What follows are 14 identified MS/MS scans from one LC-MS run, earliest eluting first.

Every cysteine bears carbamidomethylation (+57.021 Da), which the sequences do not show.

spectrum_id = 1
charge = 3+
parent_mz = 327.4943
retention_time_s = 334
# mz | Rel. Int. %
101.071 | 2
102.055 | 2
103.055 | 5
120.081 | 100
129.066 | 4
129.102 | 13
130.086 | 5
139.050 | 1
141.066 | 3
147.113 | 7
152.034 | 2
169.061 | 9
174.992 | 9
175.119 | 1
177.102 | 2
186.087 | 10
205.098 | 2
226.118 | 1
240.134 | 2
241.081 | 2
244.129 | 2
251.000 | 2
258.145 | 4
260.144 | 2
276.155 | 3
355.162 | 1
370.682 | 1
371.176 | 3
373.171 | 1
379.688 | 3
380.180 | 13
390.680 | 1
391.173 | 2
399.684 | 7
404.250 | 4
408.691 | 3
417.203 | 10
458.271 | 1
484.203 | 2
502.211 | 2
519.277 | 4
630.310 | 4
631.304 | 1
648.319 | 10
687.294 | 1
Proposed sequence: FGQEDKEK
P(correct): 0.99
Order not shown by the fragments: none
Annotated peaks: 147.113 = y1, 276.155 = y2, 404.250 = y3, 519.277 = y4, 260.144 = y4^2, 648.319 = y5, 417.203 = y7^2, 205.098 = b2, 129.102 = y1-18, 130.086 = y1-17, 258.145 = y2-18, 630.310 = y5-18, 379.688 = y6-18^2, 380.180 = y6-17^2, 408.691 = y7-17^2, 177.102 = a2, 186.087 = internal GQ, 244.129 = internal DK, 355.162 = internal EDK-18, 373.171 = internal EDK, 502.211 = internal EDKE, 101.071 = imm. Q, 102.055 = imm. E, 120.081 = imm. F

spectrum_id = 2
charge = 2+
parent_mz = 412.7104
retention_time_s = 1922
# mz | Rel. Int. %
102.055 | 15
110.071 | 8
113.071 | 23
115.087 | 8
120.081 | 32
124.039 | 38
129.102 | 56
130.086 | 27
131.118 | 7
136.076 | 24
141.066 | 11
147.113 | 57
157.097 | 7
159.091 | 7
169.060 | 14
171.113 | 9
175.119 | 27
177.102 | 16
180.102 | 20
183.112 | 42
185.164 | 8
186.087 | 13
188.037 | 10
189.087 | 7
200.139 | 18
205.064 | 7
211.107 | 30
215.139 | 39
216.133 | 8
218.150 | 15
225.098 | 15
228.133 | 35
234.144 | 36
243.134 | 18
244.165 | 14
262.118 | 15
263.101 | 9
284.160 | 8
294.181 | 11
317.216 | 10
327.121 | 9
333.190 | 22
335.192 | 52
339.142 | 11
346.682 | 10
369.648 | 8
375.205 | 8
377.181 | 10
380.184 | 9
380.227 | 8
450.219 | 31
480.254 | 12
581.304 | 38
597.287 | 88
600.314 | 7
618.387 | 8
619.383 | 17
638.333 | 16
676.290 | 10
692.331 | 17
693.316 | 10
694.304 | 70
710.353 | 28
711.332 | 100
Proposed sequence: LNFDTSK
P(correct): 0.99
Order not shown by the fragments: none
Annotated peaks: 147.113 = y1, 234.144 = y2, 335.192 = y3, 450.219 = y4, 597.287 = y5, 711.332 = y6, 228.133 = b2, 375.205 = b3, 129.102 = y1-18, 130.086 = y1-17, 216.133 = y2-18, 693.316 = y6-18, 694.304 = y6-17, 211.107 = b2-17, 200.139 = a2, 189.087 = internal TS, 262.118 = internal NF, 263.101 = internal FD, 120.081 = imm. F

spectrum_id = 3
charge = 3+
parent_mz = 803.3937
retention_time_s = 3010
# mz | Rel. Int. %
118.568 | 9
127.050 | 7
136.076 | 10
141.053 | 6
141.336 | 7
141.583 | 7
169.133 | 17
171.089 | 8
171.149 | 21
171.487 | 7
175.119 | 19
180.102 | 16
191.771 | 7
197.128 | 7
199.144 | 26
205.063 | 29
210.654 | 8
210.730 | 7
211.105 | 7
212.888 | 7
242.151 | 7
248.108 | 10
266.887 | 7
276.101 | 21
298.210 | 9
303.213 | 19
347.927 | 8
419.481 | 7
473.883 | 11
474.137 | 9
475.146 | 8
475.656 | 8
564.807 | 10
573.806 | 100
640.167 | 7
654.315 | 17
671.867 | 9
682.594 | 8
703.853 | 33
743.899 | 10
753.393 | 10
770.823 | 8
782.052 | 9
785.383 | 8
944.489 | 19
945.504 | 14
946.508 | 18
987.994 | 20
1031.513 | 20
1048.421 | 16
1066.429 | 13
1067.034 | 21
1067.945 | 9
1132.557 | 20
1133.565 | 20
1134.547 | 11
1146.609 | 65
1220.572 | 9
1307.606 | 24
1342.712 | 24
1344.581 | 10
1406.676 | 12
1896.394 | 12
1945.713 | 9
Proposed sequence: M(ox)GAASSSSNLGSPVPASETSASLRK
P(correct): 0.90
Order not shown by the fragments: M1-G2, S7-L10, G11-S12, P13-V14, P15-L23, R24-K25
Annotated peaks: 303.213 = y2, 1146.609 = y11, 573.806 = y11^2, 1342.712 = y13, 671.867 = y13^2, 743.899 = y15^2, 944.489 = y19^2, 987.994 = y20^2, 1031.513 = y21^2, 1067.034 = y22^2, 205.063 = b2, 276.101 = b3, 1066.429 = b12, 564.807 = y11-18^2, 1048.421 = b12-18, 248.108 = a3, 169.133 = internal PV-28, 197.128 = internal PV

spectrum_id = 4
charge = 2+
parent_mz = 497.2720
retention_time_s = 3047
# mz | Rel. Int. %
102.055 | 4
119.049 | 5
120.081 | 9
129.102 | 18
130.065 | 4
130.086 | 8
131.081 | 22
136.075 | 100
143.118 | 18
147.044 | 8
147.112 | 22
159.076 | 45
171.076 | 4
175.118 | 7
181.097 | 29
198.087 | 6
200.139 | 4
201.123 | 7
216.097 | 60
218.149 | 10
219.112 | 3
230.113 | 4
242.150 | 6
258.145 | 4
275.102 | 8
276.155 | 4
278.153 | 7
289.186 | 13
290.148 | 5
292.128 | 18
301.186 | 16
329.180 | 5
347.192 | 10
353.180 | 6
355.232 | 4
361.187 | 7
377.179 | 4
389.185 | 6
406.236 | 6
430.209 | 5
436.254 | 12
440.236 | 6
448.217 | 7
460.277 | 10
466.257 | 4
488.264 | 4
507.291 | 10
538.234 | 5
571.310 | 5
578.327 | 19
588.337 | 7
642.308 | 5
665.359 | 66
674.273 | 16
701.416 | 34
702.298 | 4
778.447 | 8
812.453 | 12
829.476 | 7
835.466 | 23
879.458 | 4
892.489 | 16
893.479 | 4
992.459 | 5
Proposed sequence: TGGLSAAFAAK
P(correct): 0.99
Order not shown by the fragments: none
Annotated peaks: 147.112 = y1, 218.149 = y2, 289.186 = y3, 436.254 = y4, 507.291 = y5, 578.327 = y6, 665.359 = y7, 778.447 = y8, 835.466 = y9, 892.489 = y10, 159.076 = b2, 216.097 = b3, 329.180 = b4, 129.102 = y1-18, 130.086 = y1-17, 200.139 = y2-18, 201.123 = y2-17, 198.087 = b3-18, 131.081 = a2, 301.186 = a4, 488.264 = p-18^2, 219.112 = internal AF, 230.113 = internal SAA, 258.145 = internal GLS, 290.148 = internal AAF, 361.187 = internal AAFA, 377.179 = internal SAAF, 120.081 = imm. F

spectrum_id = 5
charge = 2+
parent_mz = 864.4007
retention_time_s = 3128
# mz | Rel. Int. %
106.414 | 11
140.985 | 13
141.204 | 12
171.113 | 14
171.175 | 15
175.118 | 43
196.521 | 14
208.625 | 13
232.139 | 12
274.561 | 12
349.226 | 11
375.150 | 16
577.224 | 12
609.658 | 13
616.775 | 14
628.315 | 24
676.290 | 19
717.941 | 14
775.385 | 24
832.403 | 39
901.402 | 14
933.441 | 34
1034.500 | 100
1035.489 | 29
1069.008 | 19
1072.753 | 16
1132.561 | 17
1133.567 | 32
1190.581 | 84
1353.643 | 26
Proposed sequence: GTDTYGVTTGFGATSHR
P(correct): 0.99
Order not shown by the fragments: G1-T4, G12-H16
Annotated peaks: 175.118 = y1, 628.315 = y6, 775.385 = y7, 832.403 = y8, 933.441 = y9, 1034.500 = y10, 1133.567 = y11, 1190.581 = y12, 1353.643 = y13, 375.150 = b4, 577.224 = b6-18, 676.290 = b7-18

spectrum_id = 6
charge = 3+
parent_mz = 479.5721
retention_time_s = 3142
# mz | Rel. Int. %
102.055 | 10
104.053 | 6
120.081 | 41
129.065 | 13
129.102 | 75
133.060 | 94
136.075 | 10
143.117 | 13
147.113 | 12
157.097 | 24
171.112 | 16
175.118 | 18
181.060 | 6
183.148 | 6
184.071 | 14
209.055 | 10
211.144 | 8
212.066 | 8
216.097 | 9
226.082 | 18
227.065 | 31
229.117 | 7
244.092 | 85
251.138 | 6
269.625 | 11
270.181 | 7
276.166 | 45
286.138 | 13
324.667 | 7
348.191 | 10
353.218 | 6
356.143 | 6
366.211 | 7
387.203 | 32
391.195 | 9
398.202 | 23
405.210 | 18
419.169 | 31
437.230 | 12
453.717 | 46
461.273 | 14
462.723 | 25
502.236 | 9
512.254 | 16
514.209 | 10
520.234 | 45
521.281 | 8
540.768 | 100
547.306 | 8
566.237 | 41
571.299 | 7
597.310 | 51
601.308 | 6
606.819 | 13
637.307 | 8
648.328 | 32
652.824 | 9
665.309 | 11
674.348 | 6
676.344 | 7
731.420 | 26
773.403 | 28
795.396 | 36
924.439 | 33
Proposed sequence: DQLGVEFKDETR
P(correct): 0.99
Order not shown by the fragments: D1-Q2
Annotated peaks: 175.118 = y1, 276.166 = y2, 405.210 = y3, 520.234 = y4, 648.328 = y5, 324.667 = y5^2, 795.396 = y6, 398.202 = y6^2, 924.439 = y7, 462.723 = y7^2, 512.254 = y8^2, 540.768 = y9^2, 597.310 = y10^2, 244.092 = b2, 453.717 = y7-18^2, 652.824 = y11-17^2, 226.082 = b2-18, 227.065 = b2-17, 216.097 = a2, 129.102 = internal GV-28, 143.117 = internal LG-28, 157.097 = internal GV, 171.112 = internal LG, 229.117 = internal VE, 270.181 = internal LGV, 286.138 = internal GVE, 391.195 = internal FKD, 102.055 = imm. E, 120.081 = imm. F

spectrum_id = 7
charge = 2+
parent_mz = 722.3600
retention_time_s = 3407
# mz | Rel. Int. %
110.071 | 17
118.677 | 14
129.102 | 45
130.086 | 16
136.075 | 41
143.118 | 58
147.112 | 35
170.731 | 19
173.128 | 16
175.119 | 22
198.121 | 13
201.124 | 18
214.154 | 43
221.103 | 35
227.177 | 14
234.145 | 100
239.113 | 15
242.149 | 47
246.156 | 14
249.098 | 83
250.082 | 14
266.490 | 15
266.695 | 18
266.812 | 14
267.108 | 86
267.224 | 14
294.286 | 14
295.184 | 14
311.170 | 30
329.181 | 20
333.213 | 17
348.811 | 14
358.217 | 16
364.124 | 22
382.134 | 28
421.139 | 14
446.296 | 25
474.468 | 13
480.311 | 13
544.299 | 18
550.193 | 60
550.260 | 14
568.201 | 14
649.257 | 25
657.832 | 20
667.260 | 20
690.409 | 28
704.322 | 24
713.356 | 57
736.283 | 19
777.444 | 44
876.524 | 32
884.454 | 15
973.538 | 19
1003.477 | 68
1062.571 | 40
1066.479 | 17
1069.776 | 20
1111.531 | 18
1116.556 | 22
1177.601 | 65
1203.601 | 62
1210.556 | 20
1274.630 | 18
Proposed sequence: EHDGEVSPFLVSK
P(correct): 0.99
Order not shown by the fragments: G4-E5, P8-F9
Annotated peaks: 147.112 = y1, 234.145 = y2, 333.213 = y3, 446.296 = y4, 690.409 = y6, 777.444 = y7, 876.524 = y8, 1062.571 = y10, 1177.601 = y11, 657.832 = y12^2, 267.108 = b2, 382.134 = b3, 568.201 = b5, 667.260 = b6, 1210.556 = b11, 129.102 = y1-18, 130.086 = y1-17, 249.098 = b2-18, 364.124 = b3-18, 421.139 = b4-18, 550.193 = b5-18, 649.257 = b6-18, 736.283 = b7-18, 239.113 = a2, 713.356 = p-18^2, 110.071 = imm. H

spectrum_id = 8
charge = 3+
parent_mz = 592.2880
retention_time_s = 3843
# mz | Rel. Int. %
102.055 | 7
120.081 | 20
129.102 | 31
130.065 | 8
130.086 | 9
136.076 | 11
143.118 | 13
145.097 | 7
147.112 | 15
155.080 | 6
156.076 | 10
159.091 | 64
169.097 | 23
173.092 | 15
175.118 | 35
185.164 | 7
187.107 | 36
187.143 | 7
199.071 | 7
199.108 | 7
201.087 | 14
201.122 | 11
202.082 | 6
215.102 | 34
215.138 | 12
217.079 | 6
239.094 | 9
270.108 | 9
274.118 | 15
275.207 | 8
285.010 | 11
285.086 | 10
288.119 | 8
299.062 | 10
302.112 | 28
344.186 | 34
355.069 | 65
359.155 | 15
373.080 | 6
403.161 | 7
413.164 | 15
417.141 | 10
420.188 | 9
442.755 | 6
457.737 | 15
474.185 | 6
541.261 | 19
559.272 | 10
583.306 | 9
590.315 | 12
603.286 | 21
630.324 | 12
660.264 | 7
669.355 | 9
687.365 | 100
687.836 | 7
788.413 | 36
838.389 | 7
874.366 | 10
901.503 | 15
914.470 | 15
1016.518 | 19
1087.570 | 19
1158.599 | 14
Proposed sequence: VDWDTAADITPGEEKK
P(correct): 0.99
Order not shown by the fragments: G12-E14
Annotated peaks: 147.112 = y1, 275.207 = y2, 590.315 = y5, 687.365 = y6, 344.186 = y6^2, 788.413 = y7, 901.503 = y8, 1016.518 = y9, 1087.570 = y10, 1158.599 = y11, 630.324 = y12^2, 687.836 = y13^2, 838.389 = y15^2, 215.102 = b2, 874.366 = b8, 129.102 = y1-18, 130.086 = y1-17, 669.355 = y6-18, 187.107 = a2, 145.097 = internal TA-28, 155.080 = internal PG, 173.092 = internal TA, 187.143 = internal IT-28, 199.071 = internal DT-18, 199.108 = internal TP, 215.138 = internal IT, 217.079 = internal DT, 270.108 = internal DTA-18, 274.118 = internal DW-28, 288.119 = internal DTA, 302.112 = internal DW, 359.155 = internal DTAA, 403.161 = internal WDT, 413.164 = internal PGEE, 417.141 = internal DWD, 541.261 = internal PGEEK, 102.055 = imm. E, 159.091 = imm. W

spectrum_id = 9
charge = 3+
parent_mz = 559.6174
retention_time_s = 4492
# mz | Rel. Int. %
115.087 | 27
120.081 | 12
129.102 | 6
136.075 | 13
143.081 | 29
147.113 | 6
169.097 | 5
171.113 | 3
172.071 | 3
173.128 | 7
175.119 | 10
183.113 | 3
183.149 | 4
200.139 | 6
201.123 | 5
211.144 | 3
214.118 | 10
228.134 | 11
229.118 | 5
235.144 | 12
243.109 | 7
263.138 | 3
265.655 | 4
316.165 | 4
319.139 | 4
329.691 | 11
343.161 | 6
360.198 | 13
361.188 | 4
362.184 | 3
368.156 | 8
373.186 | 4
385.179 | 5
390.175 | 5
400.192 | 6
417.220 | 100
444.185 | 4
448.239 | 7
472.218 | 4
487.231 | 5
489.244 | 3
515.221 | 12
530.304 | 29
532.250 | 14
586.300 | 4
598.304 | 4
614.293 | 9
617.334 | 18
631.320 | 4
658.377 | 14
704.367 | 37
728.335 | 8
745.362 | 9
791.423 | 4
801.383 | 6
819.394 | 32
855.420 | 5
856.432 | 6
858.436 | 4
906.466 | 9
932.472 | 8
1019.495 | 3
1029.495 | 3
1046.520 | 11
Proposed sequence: AAAGNFVNLDSSLGGQR
P(correct): 0.99
Order not shown by the fragments: G4-N5, G15-Q16
Annotated peaks: 175.119 = y1, 360.198 = y3, 417.220 = y4, 530.304 = y5, 265.655 = y5^2, 617.334 = y6, 704.367 = y7, 819.394 = y8, 932.472 = y9, 1046.520 = y10, 143.081 = b2, 214.118 = b3, 385.179 = b5, 532.250 = b6, 631.320 = b7, 745.362 = b8, 400.192 = y4-17, 801.383 = y8-18, 1029.495 = y10-17, 368.156 = b5-17, 515.221 = b6-17, 614.293 = b7-17, 728.335 = b8-17, 115.087 = a2, 171.113 = internal LG, 172.071 = internal GN, 173.128 = internal SL-28, 183.113 = internal SL-18, 200.139 = internal NL-28, 201.123 = internal SL, 228.134 = internal NL, 229.118 = internal LD, 243.109 = internal AGN, 319.139 = internal GNF, 343.161 = internal NLD, 361.188 = internal NFV, 390.175 = internal AGNF, 120.081 = imm. F

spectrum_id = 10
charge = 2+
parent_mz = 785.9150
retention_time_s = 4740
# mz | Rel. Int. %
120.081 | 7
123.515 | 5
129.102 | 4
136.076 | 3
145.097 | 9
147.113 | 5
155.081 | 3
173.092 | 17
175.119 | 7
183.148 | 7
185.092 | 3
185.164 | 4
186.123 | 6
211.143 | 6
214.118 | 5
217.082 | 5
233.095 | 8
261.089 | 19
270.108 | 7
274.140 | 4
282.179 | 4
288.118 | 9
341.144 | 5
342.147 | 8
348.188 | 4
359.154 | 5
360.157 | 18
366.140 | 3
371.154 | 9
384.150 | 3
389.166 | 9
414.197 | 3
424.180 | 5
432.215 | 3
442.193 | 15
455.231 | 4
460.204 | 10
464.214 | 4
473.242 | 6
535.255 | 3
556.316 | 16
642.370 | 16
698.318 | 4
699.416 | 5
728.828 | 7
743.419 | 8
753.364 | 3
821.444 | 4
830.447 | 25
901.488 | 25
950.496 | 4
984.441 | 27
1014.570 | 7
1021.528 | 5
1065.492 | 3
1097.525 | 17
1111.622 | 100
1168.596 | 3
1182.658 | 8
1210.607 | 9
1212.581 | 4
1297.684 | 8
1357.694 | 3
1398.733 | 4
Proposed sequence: TATDAPLASTPIWAR
P(correct): 0.99
Order not shown by the fragments: T1-A2, P11-A14
Annotated peaks: 175.119 = y1, 642.370 = y5, 743.419 = y6, 830.447 = y7, 901.488 = y8, 1014.570 = y9, 1111.622 = y10, 556.316 = y10^2, 1182.658 = y11, 1297.684 = y12, 1398.733 = y13, 173.092 = b2, 274.140 = b3, 389.166 = b4, 460.204 = b5, 155.081 = b2-18, 371.154 = b4-18, 442.193 = b5-18, 145.097 = a2, 183.148 = internal PL-28, 211.143 = internal PL, 217.082 = internal TD, 270.108 = internal ATD-18, 282.179 = internal APL, 288.118 = internal ATD, 359.154 = internal ATDA

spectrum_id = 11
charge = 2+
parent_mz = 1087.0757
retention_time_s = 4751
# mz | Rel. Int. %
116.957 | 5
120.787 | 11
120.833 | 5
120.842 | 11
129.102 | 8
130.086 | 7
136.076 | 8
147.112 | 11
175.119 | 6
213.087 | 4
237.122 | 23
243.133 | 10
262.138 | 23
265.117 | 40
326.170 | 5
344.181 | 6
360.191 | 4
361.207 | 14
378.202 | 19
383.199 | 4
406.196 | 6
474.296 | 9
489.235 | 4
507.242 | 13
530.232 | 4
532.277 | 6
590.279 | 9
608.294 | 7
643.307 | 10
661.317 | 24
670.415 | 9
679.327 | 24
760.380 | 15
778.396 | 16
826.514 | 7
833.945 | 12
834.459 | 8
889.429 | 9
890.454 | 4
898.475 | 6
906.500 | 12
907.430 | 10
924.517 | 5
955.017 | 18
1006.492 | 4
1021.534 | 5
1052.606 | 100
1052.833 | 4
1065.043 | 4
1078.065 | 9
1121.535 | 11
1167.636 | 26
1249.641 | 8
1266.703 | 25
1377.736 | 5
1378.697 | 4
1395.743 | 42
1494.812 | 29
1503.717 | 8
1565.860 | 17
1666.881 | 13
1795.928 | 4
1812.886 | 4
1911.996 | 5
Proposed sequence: TYLETAVEVDPERPVLVDK
P(correct): 0.99
Order not shown by the fragments: T1-Y2, P11-E12, P14-V15
Annotated peaks: 147.112 = y1, 262.138 = y2, 361.207 = y3, 474.296 = y4, 670.415 = y6, 826.514 = y7, 1052.606 = y9, 1167.636 = y10, 1266.703 = y11, 1395.743 = y12, 1494.812 = y13, 1565.860 = y14, 1666.881 = y15, 833.945 = y15^2, 1795.928 = y16, 898.475 = y16^2, 955.017 = y17^2, 265.117 = b2, 378.202 = b3, 507.242 = b4, 608.294 = b5, 679.327 = b6, 778.396 = b7, 907.430 = b8, 1006.492 = b9, 1121.535 = b10, 1503.717 = b13, 1911.996 = b17, 129.102 = y1-18, 130.086 = y1-17, 344.181 = y3-17, 1377.736 = y12-18, 1378.697 = y12-17, 360.191 = b3-18, 489.235 = b4-18, 590.279 = b5-18, 661.317 = b6-18, 760.380 = b7-18, 889.429 = b8-18, 237.122 = a2, 1078.065 = p-18^2, 213.087 = internal DP, 243.133 = internal LE, 406.196 = internal YLE, 136.076 = imm. Y

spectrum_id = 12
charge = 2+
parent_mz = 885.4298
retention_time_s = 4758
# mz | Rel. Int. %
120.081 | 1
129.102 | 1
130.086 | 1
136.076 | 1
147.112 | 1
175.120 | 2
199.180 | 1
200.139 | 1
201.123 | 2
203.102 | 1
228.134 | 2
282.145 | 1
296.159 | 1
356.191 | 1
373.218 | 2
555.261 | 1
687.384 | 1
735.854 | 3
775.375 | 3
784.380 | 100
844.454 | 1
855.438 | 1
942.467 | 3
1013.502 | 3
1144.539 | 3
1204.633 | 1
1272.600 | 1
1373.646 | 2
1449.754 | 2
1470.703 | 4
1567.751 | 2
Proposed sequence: TTPPTQMASSFTFPTR
P(correct): 0.99
Order not shown by the fragments: S10-F13, P14-T15
Annotated peaks: 175.120 = y1, 373.218 = y3, 855.438 = y7, 942.467 = y8, 1013.502 = y9, 1144.539 = y10, 1272.600 = y11, 1373.646 = y12, 1470.703 = y13, 735.854 = y13^2, 1567.751 = y14, 784.380 = y14^2, 203.102 = b2, 356.191 = y3-17, 775.375 = y14-18^2, 282.145 = b3-18, 296.159 = internal TPP, 555.261 = internal PPTQM, 120.081 = imm. F

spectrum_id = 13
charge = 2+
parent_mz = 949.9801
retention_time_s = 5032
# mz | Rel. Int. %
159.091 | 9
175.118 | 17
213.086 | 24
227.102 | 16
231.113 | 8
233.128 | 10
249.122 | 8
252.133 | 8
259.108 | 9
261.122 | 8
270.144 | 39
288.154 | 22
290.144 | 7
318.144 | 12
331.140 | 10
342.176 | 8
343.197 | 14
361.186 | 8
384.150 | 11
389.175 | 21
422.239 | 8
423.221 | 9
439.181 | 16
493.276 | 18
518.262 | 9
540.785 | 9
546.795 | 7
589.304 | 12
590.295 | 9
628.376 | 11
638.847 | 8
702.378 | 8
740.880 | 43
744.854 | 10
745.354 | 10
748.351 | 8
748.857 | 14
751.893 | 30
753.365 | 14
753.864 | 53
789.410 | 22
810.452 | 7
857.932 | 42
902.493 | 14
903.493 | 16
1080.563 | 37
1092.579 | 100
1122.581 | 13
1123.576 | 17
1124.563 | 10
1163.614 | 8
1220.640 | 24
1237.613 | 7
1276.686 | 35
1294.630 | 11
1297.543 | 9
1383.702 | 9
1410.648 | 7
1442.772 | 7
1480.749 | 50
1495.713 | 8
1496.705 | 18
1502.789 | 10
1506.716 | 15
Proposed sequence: LSSMPYGAPGQAFVAFQK
P(correct): 0.99
Order not shown by the fragments: L1-S3, P9-Q11, A12-V14, F16-K18
Annotated peaks: 422.239 = y3, 493.276 = y4, 810.452 = y7, 1092.579 = y10, 546.795 = y10^2, 1163.614 = y11, 1220.640 = y12, 1383.702 = y13, 1480.749 = y14, 740.880 = y14^2, 288.154 = b3, 270.144 = b3-18, 318.144 = internal PYG
Another precursor seems to contribute: EFDPNGNGYLSLAEVDR (2+, m/z 948.44): 175.118 = y1, 290.144 = y2, 702.378 = y6, 789.410 = y7, 902.493 = y8, 1122.581 = y10

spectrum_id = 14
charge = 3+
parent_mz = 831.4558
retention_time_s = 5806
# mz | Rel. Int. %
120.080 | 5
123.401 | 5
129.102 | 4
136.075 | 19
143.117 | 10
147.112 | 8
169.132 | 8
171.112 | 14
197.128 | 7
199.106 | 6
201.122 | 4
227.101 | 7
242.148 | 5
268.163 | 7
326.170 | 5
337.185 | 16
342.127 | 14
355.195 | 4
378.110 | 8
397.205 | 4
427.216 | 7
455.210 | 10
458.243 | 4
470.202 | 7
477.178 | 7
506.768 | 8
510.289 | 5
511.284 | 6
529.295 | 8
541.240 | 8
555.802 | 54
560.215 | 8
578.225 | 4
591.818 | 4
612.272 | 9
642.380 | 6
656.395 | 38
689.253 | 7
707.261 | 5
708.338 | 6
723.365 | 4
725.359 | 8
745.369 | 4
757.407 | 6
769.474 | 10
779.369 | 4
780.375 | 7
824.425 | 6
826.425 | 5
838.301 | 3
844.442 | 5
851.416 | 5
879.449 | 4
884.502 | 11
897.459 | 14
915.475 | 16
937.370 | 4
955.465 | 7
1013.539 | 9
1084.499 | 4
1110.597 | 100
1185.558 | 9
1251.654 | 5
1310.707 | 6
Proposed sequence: AVASSLLDSAPVASLPEDIPLDALK
P(correct): 0.99
Order not shown by the fragments: A1-V2, S4-L6, P11-A13, S14-L15, P20-L24
Annotated peaks: 147.112 = y1, 656.395 = y6, 769.474 = y7, 884.502 = y8, 1013.539 = y9, 1110.597 = y10, 555.802 = y10^2, 1310.707 = y12, 171.112 = b2, 242.148 = b3, 529.295 = b6, 642.380 = b7, 757.407 = b8, 844.442 = b9, 915.475 = b10, 129.102 = y1-18, 511.284 = b6-18, 826.425 = b9-18, 897.459 = b10-18, 1251.654 = b14-18, 143.117 = a2, 169.132 = internal PV-28, 197.128 = internal PV, 199.106 = internal PE-28, 201.122 = internal SL, 227.101 = internal PE, 268.163 = internal APV, 326.170 = internal DIP, 342.127 = internal PED, 355.195 = internal SAPV, 397.205 = internal PLDA, 427.216 = internal SLPE, 455.210 = internal LPED, 510.289 = internal PLDAL

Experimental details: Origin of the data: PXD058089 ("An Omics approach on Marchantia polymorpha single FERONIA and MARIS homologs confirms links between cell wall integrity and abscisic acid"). Biological source: Marchantia polymorpha. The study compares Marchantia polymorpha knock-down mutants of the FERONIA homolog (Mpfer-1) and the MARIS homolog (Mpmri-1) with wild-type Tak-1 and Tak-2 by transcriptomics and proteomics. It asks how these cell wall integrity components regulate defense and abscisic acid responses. The sample: run type: fraction series; material: thallus with rhizoids; pooled conditions: Tak-1, Tak-2, Mpfer-1, Mpmri-1; extract: strong cation exchange fractionation; fraction: SCX fraction 6. Proteolytic enzyme: trypsin. How were the spectra acquired? On Q Exactive Plus, using HCD.